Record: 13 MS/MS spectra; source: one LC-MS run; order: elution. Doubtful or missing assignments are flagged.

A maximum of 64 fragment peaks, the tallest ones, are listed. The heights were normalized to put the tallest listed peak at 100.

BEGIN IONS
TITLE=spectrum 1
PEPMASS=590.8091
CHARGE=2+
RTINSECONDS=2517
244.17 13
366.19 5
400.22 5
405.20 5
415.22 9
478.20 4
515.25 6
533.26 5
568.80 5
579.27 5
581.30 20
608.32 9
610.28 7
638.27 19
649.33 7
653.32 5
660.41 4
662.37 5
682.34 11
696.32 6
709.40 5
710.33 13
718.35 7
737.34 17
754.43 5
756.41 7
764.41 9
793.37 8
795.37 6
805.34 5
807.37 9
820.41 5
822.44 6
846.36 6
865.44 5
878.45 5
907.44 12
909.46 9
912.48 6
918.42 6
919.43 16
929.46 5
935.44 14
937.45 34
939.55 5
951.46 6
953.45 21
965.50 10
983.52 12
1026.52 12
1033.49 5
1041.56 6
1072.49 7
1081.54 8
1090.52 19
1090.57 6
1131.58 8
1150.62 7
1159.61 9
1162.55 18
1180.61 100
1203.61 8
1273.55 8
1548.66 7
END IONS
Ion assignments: y2 at 244.17, b4 at 400.22, a6 at 610.28, b6 at 638.27, y6 at 682.34, b7 at 737.34, a9 at 909.46, b9-18 at 919.43, y9-18 at 935.44, b9 at 937.45, y9 at 953.45, y10 at 1081.54, p at 1180.61
Suggested sequence: VKGDVDVSLPK + an aluminium ion in place of three protons (+23.958 Da) (site open) (0.90)

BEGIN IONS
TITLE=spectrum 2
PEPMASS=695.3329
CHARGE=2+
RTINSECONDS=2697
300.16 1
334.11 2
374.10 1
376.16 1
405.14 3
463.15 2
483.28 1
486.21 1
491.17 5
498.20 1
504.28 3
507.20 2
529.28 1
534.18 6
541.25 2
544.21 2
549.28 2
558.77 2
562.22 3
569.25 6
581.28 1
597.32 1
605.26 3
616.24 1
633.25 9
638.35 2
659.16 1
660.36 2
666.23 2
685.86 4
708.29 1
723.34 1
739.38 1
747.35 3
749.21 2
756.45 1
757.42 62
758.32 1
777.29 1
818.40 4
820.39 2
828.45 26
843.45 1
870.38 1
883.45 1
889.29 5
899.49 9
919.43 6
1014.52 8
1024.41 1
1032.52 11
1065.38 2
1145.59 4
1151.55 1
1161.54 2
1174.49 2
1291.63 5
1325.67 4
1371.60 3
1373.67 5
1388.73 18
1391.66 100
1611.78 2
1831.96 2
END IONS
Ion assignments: internal M[Oxidation]DA at 334.11, internal M[Oxidation]DAA at 405.14, internal EM[Oxidation]DA at 463.15, b4 at 491.17, y4 at 504.28, b5-18 at 544.21, y11-64^2 at 549.28, b5 at 562.22, b6-64 at 569.25, y11^2 at 581.28, a6 at 605.26, b6 at 633.25, y6 at 660.36, y7 at 757.42, y8 at 828.45, y9 at 899.49, y10 at 1014.52, b12-64 at 1151.55, y11 at 1161.54
Suggested sequence: VEM[Oxidation]DAAPGVDLTR (0.99)

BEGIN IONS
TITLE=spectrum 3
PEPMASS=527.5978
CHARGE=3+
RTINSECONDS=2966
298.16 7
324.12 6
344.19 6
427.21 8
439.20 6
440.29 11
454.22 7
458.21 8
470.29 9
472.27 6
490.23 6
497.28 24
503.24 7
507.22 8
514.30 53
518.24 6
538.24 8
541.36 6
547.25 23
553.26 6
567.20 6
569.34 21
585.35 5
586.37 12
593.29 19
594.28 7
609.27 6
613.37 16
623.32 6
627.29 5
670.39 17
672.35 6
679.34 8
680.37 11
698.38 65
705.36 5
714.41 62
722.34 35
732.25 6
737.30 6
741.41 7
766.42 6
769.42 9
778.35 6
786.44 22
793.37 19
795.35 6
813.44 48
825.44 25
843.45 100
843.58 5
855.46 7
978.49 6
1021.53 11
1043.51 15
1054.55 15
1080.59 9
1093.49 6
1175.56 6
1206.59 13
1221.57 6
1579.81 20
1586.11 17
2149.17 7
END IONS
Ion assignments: b8^2 at 454.22, y4-18 at 470.29, b10-18^2 at 538.24, b10^2 at 547.25, b5 at 569.34, b6 at 722.34, b7 at 793.37, b10 at 1093.49, b11 at 1206.59
Suggested sequence: VRALEEANADLEVK with an aluminium ion in place of three protons (+23.958 Da) (unlocalised) (0.40)

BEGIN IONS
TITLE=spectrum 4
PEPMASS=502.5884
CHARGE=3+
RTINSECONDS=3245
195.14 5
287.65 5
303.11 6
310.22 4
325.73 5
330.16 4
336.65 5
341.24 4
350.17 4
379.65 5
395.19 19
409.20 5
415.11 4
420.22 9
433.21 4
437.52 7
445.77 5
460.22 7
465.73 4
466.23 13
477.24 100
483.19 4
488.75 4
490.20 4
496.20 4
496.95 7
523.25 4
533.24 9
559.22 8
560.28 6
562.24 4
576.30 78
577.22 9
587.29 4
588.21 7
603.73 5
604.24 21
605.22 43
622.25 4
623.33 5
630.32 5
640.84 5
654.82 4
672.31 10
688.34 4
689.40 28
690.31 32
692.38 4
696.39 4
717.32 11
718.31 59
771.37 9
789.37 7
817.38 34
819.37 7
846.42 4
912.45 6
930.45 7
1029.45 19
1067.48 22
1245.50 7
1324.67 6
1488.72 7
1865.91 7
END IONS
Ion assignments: b7^2 at 409.20, y4 at 420.22, y5-17 at 460.22, b8^2 at 465.73, y5 at 477.24, y6 at 576.30, b5 at 605.22, y7 at 689.40, a6 at 690.31, b6 at 718.31, b7 at 817.38, b8-18 at 912.45, b8 at 930.45
Suggested sequence: SQIHDIVLVGGSTR with an aluminium ion in place of three protons (+23.958 Da) (unlocalised) (0.40)

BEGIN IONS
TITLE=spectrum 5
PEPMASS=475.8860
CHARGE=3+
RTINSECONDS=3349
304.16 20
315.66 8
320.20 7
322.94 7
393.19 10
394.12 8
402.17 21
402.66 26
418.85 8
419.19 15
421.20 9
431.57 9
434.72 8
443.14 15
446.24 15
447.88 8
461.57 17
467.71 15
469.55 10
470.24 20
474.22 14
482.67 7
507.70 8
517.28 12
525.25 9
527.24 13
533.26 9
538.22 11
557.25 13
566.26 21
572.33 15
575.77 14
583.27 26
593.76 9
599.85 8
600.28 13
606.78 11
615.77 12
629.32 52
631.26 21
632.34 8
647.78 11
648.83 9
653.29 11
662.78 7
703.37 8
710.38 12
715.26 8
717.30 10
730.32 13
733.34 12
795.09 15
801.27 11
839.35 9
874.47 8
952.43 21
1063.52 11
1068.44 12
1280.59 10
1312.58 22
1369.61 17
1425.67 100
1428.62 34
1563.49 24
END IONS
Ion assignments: y2 at 304.16, y3-17 at 402.17, y3 at 419.19, y8-18^2 at 467.71, y10^2 at 583.27, y5 at 629.32, y11-18^2 at 647.78, y7 at 839.35, y8 at 952.43, y11 at 1312.58, p at 1425.67
Suggested sequence: IM[Oxidation]NVIGEPIDER and an aluminium ion in place of three protons (+23.958 Da), position not fixed by the fragments (0.90)

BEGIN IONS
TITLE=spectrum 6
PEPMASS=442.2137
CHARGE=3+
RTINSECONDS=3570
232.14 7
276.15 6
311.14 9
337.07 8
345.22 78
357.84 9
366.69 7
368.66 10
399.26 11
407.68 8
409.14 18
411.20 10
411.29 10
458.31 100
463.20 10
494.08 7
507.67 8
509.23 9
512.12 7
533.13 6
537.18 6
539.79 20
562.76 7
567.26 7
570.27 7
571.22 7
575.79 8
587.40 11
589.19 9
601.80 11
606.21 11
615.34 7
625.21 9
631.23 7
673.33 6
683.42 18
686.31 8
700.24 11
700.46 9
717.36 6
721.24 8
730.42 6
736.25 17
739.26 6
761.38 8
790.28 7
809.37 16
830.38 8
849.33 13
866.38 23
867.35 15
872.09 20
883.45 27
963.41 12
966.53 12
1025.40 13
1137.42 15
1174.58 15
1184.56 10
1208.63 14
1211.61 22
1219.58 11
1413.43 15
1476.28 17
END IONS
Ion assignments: y2 at 232.14, y3 at 345.22, y4 at 458.31, internal E[Cation:Al]LNK at 509.23, b4 at 512.12, b10-17^2 at 567.26, b5 at 625.21, y6-17 at 683.42, y6 at 700.46, b6-18 at 721.24, b7-18 at 849.33, b7 at 867.35, b8-17 at 963.41, y8 at 966.53
Suggested sequence: NDEELNKLLGR, carrying an aluminium ion in place of three protons (+23.958 Da) at an undetermined site (0.90)

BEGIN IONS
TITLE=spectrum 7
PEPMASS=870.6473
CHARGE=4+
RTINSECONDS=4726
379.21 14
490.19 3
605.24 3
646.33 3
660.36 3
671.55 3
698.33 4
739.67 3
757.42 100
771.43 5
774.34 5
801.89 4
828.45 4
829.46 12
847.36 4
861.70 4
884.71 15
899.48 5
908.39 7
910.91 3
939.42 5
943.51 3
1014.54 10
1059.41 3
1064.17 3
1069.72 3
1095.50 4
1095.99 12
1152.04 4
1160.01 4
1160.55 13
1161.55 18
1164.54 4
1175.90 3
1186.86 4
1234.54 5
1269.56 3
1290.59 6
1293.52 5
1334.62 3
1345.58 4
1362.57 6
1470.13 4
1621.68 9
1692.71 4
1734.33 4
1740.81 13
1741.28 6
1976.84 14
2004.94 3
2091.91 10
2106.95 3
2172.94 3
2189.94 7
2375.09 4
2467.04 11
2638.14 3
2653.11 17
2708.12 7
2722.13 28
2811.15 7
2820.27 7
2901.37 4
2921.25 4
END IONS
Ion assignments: y7^2 at 379.21, y6 at 660.36, y7 at 757.42, y15^2 at 801.89, y8 at 828.45, b23^3 at 884.71, y9 at 899.48, b24^3 at 908.39, y10 at 1014.54, b8 at 1059.41, b19^2 at 1095.50, b20^2 at 1160.01, y11 at 1161.55, y12 at 1290.59, b10 at 1293.52, b13 at 1621.68, b14 at 1692.71, b17 at 1976.84, b19-17 at 2172.94, b19 at 2189.94
Suggested sequence: NHEEEM[Dioxidation]KEFSSQLAGQVNVEM[Oxidation]DAAPGVDLTR (0.35)

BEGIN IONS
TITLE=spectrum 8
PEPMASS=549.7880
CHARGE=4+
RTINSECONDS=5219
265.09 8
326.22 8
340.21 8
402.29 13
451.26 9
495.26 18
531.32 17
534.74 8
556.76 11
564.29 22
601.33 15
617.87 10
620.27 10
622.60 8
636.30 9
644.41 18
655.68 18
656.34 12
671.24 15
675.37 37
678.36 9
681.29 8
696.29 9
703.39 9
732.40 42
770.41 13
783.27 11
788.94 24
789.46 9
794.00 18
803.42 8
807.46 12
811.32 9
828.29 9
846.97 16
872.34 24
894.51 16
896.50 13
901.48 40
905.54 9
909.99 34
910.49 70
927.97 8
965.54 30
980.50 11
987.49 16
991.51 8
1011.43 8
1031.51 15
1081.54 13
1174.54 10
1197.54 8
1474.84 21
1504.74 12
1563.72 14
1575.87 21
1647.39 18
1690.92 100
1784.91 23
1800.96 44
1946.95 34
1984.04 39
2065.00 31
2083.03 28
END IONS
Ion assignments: internal TM[Dioxidation] at 265.09, y3 at 402.29, y4 at 531.32, y10^2 at 617.87, b5 at 620.27, y5 at 644.41, y11^2 at 675.37, y12^2 at 732.40, y13^2 at 788.94, y6-18 at 789.46, y6 at 807.46, y7 at 894.51, y15-17^2 at 901.48, y15^2 at 909.99, y15^2 M+1 at 910.49, y8 at 965.54, y16^2 at 991.51, y14 at 1690.92, y15-18 at 1800.96, y17 at 2083.03
Suggested sequence: ITM[Dioxidation]QNLNDRLASYLEKVR (0.90)

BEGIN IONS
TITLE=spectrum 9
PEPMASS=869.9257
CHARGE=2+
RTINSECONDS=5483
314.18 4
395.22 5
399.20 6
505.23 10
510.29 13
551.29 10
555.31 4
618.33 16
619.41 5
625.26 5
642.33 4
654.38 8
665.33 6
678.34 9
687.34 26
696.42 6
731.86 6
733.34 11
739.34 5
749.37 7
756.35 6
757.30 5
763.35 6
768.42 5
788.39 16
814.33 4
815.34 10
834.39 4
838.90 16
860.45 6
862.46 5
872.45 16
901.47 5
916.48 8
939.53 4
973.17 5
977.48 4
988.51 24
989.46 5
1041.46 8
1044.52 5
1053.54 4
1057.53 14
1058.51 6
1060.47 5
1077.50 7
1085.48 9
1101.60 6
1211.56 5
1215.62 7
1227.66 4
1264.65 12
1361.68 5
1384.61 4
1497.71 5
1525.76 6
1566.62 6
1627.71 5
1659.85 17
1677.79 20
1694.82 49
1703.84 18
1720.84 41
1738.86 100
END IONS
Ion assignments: y4 at 505.23, b5 at 555.31, y5 at 618.33, b6 at 654.38, y13^2 at 749.37, y6 at 757.30, b7 at 768.42, y9 at 1085.48, y12 at 1384.61, y13 at 1497.71
Suggested sequence: LQLEAVNITDLSENR, carrying an aluminium ion in place of three protons (+23.958 Da) at an undetermined site (0.40)

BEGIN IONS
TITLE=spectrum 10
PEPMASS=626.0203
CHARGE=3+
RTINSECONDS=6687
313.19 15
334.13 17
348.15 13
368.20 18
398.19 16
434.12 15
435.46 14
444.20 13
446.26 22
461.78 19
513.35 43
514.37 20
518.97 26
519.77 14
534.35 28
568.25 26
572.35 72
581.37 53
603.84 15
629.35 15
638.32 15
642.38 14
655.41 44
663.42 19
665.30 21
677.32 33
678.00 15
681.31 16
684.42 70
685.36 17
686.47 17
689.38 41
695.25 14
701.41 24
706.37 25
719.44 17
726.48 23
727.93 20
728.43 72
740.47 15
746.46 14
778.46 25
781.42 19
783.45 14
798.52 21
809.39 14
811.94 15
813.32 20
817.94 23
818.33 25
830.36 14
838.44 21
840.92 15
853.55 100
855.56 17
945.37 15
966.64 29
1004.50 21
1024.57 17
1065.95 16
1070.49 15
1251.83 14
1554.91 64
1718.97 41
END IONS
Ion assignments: y4 at 513.35, y14^3 at 518.97, y9^2 at 534.35, y11^2 at 655.41, y6 at 740.47, y7 at 853.55, y8 at 966.64, y14 at 1554.91
Suggested sequence: ASYTSGLETLLNIPIKR (0.90)

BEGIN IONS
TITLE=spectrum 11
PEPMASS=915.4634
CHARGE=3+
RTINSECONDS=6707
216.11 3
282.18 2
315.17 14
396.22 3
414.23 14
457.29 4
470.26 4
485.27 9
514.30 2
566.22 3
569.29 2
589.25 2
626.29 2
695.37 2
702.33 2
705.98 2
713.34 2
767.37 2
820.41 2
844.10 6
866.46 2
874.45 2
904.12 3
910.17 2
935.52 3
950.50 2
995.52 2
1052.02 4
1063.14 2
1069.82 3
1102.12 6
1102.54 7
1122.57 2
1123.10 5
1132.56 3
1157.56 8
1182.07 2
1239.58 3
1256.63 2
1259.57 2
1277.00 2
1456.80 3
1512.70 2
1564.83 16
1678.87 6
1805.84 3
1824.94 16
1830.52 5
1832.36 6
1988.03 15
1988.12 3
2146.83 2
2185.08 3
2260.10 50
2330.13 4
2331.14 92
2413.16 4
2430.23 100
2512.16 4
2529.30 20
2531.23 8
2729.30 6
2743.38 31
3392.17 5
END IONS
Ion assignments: no ion series assigned
Suggested sequence: no reliable match

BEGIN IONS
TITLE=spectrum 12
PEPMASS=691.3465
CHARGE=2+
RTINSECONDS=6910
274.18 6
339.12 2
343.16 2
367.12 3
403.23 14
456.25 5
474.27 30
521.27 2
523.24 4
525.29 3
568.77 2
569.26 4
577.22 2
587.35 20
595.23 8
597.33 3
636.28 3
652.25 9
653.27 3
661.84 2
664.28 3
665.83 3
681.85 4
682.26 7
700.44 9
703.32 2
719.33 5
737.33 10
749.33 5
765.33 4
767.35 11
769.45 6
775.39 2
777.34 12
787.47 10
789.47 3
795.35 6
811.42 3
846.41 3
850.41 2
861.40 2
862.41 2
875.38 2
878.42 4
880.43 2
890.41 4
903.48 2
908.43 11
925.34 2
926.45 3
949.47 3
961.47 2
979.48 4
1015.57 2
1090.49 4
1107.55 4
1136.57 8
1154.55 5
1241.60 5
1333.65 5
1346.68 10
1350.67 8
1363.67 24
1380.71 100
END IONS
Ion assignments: y2 at 274.18, a3 at 339.12, b3 at 367.12, y3 at 403.23, y4-18 at 456.25, y4 at 474.27, y10-18^2 at 568.77, y10-17^2 at 569.26, b5-18 at 577.22, y5 at 587.35, b5 at 595.23, b6 at 682.26, y6 at 700.44, a7 at 767.35, y7-18 at 769.45, b7-18 at 777.34, y7 at 787.47, b7 at 795.35, a8 at 880.43, b8-18 at 890.41, b8 at 908.43, b9-18 at 961.47, b9 at 979.48, y9 at 1015.57, b10-18 at 1090.49, y10-18 at 1136.57, y10 at 1154.55
Suggested sequence: NLDLDSIIAEVR, carrying an aluminium ion in place of three protons (+23.958 Da) at an undetermined site (0.90)

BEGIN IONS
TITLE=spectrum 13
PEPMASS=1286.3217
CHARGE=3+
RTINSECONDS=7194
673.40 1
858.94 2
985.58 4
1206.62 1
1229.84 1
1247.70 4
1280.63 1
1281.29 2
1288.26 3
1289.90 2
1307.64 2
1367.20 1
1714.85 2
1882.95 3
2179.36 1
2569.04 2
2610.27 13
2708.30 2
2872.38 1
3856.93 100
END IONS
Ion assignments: no ion series assigned
Suggested sequence: not identified

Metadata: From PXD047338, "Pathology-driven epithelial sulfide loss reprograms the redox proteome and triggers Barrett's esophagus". Species: Homo sapiens. Experimental condition: material: esophageal biopsy. The proteins had been digested by trypsin. The measurements were made on timsTOF Pro 2.